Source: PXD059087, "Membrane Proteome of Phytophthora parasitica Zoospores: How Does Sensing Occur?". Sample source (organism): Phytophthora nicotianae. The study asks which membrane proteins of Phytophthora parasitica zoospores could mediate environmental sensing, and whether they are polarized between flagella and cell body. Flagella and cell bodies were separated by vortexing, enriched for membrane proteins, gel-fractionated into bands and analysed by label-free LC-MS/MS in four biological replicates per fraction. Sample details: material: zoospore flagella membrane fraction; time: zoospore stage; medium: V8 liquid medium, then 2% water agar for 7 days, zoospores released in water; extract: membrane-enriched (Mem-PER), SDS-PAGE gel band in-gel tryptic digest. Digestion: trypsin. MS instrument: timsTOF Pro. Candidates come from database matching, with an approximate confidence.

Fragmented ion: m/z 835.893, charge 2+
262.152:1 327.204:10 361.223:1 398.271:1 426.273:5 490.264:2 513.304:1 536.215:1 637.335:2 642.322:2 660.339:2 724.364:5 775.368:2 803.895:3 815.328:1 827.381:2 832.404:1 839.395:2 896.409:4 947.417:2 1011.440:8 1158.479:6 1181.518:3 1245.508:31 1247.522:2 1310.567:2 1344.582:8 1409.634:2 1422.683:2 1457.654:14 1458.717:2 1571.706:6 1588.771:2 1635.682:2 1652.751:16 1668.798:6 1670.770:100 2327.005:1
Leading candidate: VNLVSM(ox)DGDSFEVSR, very strong
Bonds covered: 13 of 14; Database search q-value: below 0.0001; Protein match: S-phase kinase-associated protein 1A (L914_09762, W2IX16); Position in protein: 21-35; Precursor neutral mass: 1669.771 Da
Ions assigned:
262.15 → y2
327.20 → b3
361.22 → y3
426.27 → b4
490.26 → y4
513.30 → b5
637.34 → y5
660.34 → b6
724.36 → y6
775.37 → b7
803.90 → prec-CH4SO++
827.38 → prec-NH3++
839.40 → y7
896.41 → y8
947.42 → b9
1011.44 → y9
1158.48 → y10
1181.52 → b11
1245.51 → y11
1310.57 → b12
1344.58 → y12
1409.63 → b13
1457.65 → y13
1571.71 → y14
1670.77 → prec